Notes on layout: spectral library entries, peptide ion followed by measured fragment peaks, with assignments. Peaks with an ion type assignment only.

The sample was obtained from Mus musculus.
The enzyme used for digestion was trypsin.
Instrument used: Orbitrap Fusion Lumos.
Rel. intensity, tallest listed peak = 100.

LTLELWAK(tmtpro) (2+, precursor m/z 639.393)
159.091 -> I=17.0 [immonium W]
187.144 -> I=16.8 [a2]
197.128 -> I=20.3 [b2-H2O]
215.139 -> I=35.2 [b2]
243.133 -> I=29.0 [LE internal]
305.214 -> I=23.3 [tag ion]
310.212 -> I=24.3 [b3-H2O]
344.181 -> I=17.8 [TLE internal]
356.217 -> I=8.5 [LEL internal]
429.269 -> I=5.8 [a4]
439.254 -> I=7.0 [b4-H2O]
451.319 -> I=98.5 [y1]
457.265 -> I=11.5 [b4]
522.356 -> I=100.0 [y2]
691.409 -> I=5.7 [y3-NH3]
708.435 -> I=48.1 [y3]
821.519 -> I=15.1 [y4]
Reliability: almost certain

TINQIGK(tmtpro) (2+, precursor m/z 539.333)
187.144 -> I=53.1 [a2]
197.128 -> I=4.9 [b2-H2O]
215.139 -> I=17.6 [b2]
228.134 -> I=3.0 [IN internal]
243.108 -> I=30.7 [NQ internal]
305.214 -> I=14.3 [tag ion]
311.170 -> I=4.1 [b3-H2O]
329.181 -> I=9.1 [b3]
356.192 -> I=5.5 [INQ internal]
451.319 -> I=39.2 [y1]
457.239 -> I=6.4 [b4]
508.340 -> I=100.0 [y2]
621.424 -> I=32.5 [y3]
732.455 -> I=4.7 [y4-NH3]
749.481 -> I=4.2 [y4]
863.523 -> I=3.4 [y5]
Reliability: almost certain